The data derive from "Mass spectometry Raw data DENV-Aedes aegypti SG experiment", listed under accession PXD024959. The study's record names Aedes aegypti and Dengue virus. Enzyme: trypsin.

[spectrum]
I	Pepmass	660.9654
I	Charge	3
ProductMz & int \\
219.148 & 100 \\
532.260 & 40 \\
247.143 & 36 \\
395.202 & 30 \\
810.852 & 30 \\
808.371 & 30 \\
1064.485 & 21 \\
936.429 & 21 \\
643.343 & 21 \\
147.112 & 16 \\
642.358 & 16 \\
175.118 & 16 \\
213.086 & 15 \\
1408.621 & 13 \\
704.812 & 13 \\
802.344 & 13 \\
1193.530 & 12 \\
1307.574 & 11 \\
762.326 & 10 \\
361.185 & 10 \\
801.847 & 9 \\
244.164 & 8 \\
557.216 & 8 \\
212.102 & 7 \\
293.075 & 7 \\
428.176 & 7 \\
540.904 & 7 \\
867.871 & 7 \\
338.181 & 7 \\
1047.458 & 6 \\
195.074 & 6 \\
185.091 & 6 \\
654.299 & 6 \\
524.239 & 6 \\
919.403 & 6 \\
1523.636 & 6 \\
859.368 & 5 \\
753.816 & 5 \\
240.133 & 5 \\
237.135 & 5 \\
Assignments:
219.15  a2
532.26  y4
247.14  b2
395.20  y3
810.85  y13^2
808.37  y6
1064.49  y8
936.43  y7
175.12  y1
213.09  internal PD
1408.62  y11
704.81  y11^2
802.34  y13-NH3^2
1193.53  y9
1307.57  y10
762.33  y12^2
361.19  b3
801.85  y13-H2O^2
557.22  internal PDTNE
212.10  internal NP
428.18  internal NPDT
540.90  y13^3
867.87  y14^2
338.18  y2
1047.46  y8-NH3
185.09  internal PD-CO
524.24  y8-NH3^2
919.40  y7-NH3
1523.64  y12
859.37  y14-NH3^2
753.82  y12-NH3^2
Rank 1: FVNPDTNEQQFEHGYR (prob. 99%)
Modified residues: none | Precursor mass error: -0.9 ppm | Bond coverage: 13 of 15